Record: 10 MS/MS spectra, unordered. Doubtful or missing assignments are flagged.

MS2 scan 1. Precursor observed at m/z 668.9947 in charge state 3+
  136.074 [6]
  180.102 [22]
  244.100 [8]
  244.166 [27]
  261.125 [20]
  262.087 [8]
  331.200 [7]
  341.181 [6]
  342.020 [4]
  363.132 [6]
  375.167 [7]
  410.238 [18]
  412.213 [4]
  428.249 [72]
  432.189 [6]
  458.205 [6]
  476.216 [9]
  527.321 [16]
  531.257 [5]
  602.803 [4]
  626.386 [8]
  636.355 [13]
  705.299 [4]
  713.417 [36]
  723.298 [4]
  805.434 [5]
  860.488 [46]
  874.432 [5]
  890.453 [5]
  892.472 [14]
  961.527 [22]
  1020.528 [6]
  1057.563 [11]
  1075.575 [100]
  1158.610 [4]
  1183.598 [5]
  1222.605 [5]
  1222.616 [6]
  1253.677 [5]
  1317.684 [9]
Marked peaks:
mz,ion
805.434,y8
892.472,y9 +S
1020.528,y10 +Q
1183.598,y11 +Y
705.299,b7-18
136.074,imm Y
Assignment: VC[Carbamidomethyl]GGTTFVYQSSSNVATVK
Posterior probability: 60%

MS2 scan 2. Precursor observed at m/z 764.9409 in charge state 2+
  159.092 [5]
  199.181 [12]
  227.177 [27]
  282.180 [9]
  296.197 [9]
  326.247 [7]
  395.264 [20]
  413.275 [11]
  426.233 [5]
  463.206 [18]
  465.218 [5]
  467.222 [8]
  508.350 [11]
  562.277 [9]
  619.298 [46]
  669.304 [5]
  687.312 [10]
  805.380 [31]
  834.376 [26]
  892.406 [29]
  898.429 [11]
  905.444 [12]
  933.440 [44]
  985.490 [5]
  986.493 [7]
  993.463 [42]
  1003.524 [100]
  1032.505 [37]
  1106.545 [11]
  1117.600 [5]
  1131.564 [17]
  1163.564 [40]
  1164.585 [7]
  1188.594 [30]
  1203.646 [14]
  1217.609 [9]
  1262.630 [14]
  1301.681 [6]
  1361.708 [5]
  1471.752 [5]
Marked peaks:
mz,ion
465.218,y4
1003.524,y9
1203.646,y11 +SI
227.177,b2 +LL
326.247,b3 +V
413.275,b4 +S
986.493,y9-17
395.264,b4-18
508.350,b5-18
199.181,a2
Assignment: LLVSIPTLNLTC[Carbamidomethyl]GK
Posterior probability: 90%

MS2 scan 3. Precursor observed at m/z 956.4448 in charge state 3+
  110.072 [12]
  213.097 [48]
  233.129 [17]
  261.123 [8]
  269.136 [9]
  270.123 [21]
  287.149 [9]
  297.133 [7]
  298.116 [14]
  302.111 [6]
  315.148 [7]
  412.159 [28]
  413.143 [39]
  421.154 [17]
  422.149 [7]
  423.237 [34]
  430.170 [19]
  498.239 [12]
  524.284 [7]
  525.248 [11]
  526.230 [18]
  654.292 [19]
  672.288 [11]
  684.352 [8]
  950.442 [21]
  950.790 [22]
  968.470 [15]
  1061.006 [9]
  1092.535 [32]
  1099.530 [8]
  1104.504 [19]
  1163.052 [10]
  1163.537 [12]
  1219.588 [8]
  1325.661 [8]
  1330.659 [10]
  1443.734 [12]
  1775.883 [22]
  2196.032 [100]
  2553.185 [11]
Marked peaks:
mz,ion
213.097,y2 +HG
423.237,y4 +PI
524.284,y5 +T
1092.535,y10
1775.883,y16
968.470,y17(2+) +C[Carbamidomethyl]
2196.032,y19 +PY
1163.052,y20(2+) +E
1219.588,y21(2+) +L
2553.185,y22 +D
315.148,b2 +QW
430.170,b3 +D
672.288,b5 +LE
297.133,b2-18
298.116,b2-17
412.159,b3-18
413.143,b3-17
525.248,b4-18
526.230,b4-17
654.292,b5-18
1163.537,b19-18(2+)
287.149,a2
950.442,p-18(3+)
233.129,int. PY-28
261.123,int. PY
302.111,int. WD
421.154,int. PYC[Carbamidomethyl]
110.072,imm H
Assignment: QWDLEPYC[Carbamidomethyl]PSTNQRPPPNYTPIHG
Posterior probability: 90%

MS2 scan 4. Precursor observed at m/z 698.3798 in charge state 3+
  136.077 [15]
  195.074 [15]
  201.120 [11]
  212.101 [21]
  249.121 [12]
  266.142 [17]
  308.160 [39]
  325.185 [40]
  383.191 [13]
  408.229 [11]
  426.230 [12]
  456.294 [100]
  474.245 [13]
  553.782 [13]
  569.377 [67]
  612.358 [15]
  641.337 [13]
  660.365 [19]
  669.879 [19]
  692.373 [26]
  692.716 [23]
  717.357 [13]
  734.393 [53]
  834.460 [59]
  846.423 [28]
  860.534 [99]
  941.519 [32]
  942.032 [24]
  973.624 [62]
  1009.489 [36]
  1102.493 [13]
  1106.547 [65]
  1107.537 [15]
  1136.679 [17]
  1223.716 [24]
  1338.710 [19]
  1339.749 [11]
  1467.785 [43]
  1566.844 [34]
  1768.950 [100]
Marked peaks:
mz,ion
456.294,y4
569.377,y5 +L
860.534,y7 +YK
973.624,y8 +L
1136.679,y9 +Y
1223.716,y10 +S
612.358,y10(2+)
669.879,y11(2+) +D
1467.785,y12 +E
734.393,y12(2+)
1566.844,y13 +V
834.460,y14(2+) +T
1768.950,y15 +T
941.519,y16(2+) +L
660.365,y17(3+) +P
212.101,b2 +NP
325.185,b3 +L
426.230,b4 +T
195.074,b2-17
308.160,b3-17
408.229,b4-18
1102.493,b10-18
692.373,p-18(3+)
692.716,p-17(3+)
136.077,imm Y
Assignment: NPLTTVEDSYLYKLPALR
Posterior probability: 99%

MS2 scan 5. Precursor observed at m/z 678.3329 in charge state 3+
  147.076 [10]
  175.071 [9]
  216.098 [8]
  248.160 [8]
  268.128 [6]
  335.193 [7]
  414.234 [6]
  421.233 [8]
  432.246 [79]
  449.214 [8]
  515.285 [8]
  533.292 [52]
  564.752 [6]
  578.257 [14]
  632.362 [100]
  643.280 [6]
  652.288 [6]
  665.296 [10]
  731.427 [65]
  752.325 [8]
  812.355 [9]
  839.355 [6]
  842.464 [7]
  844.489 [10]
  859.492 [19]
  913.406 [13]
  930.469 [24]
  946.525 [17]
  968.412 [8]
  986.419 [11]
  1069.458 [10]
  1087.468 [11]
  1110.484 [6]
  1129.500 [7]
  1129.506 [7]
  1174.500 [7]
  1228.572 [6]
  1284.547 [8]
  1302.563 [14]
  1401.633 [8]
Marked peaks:
mz,ion
248.160,y2 +TK
335.193,y3 +S
432.246,y4 +P
533.292,y5 +T
632.362,y6 +V
731.427,y7 +V
859.492,y8 +Q
946.525,y9 +S
175.071,b2 +SS
752.325,b7
839.355,b8 +S
986.419,b9 +F
1087.468,b10 +T
1174.500,b11 +S
1302.563,b12 +Q
1401.633,b13 +V
414.234,y4-18
515.285,y5-18
842.464,y8-17
968.412,b9-18
1069.458,b10-18
1284.547,b12-18
643.280,b12-17(2+)
147.076,a2
216.098,int. SQ
449.214,int. PDVH
578.257,int. PDVHE
Assignment: SSPDVHESFTSQVVTPSTK
Posterior probability: 99%

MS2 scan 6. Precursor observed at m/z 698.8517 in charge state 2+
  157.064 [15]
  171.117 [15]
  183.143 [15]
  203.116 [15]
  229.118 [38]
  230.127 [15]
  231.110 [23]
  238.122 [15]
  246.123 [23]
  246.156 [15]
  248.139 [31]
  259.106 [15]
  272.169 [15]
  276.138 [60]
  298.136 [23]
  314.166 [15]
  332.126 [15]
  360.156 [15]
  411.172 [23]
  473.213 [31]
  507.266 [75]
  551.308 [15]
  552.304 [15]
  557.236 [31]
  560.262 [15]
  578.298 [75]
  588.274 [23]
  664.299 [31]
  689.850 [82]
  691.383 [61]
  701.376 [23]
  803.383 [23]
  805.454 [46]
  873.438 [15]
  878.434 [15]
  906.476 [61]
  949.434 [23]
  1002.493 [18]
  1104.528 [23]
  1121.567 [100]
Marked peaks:
mz,ion
246.156,y2 +AR
507.266,y4 +FN
578.298,y5 +A
691.383,y6 +L
906.476,y8 +TN
1121.567,y10 +TN
259.106,b2-17
360.156,b3-17
473.213,b4-18
248.139,a2
689.850,p-18(2+)
Assignment: QFTNTNLAFNAR
Posterior probability: 99%

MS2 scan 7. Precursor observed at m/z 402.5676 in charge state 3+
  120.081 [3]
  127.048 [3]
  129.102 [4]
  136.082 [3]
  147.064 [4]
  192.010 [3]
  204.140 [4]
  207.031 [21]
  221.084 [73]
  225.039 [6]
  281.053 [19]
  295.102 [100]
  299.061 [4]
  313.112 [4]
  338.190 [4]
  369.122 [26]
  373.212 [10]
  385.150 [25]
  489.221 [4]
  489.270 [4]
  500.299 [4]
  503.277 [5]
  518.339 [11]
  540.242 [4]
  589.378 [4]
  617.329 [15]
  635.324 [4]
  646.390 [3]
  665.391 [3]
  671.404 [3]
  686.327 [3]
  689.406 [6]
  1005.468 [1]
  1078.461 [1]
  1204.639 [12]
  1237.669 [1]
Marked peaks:
mz,ion
489.270,y4
617.329,y6 +GA
518.339,b4
589.378,b5 +A
646.390,b6 +G
129.102,y1-18
Assignment: KLLYAGADVQK
Posterior probability: 90%

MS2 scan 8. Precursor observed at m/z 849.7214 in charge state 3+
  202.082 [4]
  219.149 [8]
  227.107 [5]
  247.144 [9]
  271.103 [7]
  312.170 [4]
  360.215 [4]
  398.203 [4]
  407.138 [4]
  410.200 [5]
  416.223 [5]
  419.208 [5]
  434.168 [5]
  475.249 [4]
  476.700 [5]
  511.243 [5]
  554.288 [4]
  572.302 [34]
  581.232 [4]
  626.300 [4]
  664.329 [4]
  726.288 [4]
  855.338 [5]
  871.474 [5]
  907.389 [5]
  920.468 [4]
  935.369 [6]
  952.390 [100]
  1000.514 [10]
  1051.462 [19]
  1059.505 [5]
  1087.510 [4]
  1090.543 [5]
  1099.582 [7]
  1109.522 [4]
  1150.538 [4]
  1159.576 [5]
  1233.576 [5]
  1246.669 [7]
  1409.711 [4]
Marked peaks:
mz,ion
726.288,y5
855.338,y6 +E
952.390,y7 +P
476.700,y7(2+)
1051.462,y8 +V
1150.538,y9 +V
247.144,b2 +VF
410.200,b3 +Y
920.468,b8
1090.543,b10 +LG
935.369,y7-17
1233.576,b11-17
219.149,a2
407.138,int. C[Carbamidomethyl]M[Oxidation]V
Assignment: VFYPELGNLGC[Carbamidomethyl]M[Oxidation]VVPEC[Carbamidomethyl]NNYR
Posterior probability: 90%

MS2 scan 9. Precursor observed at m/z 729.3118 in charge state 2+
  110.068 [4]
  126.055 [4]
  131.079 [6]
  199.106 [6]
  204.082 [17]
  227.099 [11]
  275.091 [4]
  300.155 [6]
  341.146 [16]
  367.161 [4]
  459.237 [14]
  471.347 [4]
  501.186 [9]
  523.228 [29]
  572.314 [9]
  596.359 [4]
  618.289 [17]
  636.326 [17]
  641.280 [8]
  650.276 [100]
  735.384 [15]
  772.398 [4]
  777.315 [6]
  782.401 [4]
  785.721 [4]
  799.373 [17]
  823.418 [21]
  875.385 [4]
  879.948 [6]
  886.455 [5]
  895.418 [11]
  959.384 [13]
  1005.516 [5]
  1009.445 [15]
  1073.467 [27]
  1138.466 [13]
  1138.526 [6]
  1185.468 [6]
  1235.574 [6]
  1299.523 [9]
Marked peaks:
mz,ion
523.228,y4
636.326,y5 +I
799.373,y6 +Y
1073.467,y8 +NC[Carbamidomethyl]
1299.523,y10 +PE
650.276,y10(2+)
572.314,y5-64
1009.445,y8-64
1185.468,y9-17
641.280,y10-18(2+)
367.161,b4-18
131.079,a2
341.146,int. PEN
Assignment: SAPENC[Carbamidomethyl]YISM[Oxidation]NR
Posterior probability: 90%

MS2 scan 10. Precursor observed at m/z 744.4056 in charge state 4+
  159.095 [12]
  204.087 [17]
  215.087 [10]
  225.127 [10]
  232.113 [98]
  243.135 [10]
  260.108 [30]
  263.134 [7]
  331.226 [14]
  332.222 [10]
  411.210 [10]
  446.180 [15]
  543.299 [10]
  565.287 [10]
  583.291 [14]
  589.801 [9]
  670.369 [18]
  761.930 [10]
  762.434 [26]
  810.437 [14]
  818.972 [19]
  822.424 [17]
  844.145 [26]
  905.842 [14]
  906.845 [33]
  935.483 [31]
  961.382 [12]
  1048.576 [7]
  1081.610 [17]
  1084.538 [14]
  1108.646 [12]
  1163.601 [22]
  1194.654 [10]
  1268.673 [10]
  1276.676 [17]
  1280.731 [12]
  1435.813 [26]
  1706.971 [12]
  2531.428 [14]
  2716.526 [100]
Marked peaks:
mz,ion
331.226,y2 +RR
543.299,y4 +PD
1435.813,y13
761.930,y14(2+) +S
1706.971,y16 +AI
905.842,y26(3+)
260.108,b2 +C[Carbamidomethyl]V
446.180,b3 +W
1084.538,b10
1268.673,b12 +LA
670.369,b13(2+) +A
583.291,y5-17
810.437,b16-17(2+)
232.113,a2
159.095,imm W
Assignment: C[Carbamidomethyl]VWASRPGGLLAAISPQEVGVLIGPDRR
Posterior probability: 90%
Taxon: Sus scrofa

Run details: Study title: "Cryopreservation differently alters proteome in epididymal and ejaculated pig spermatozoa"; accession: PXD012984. Source organism: Sus scrofa domesticus. Conditions of this sample: material: spermatozoa. Digestion of the proteins employed trypsin. The mass spectrometer used for acquisition was TripleTOF 5600.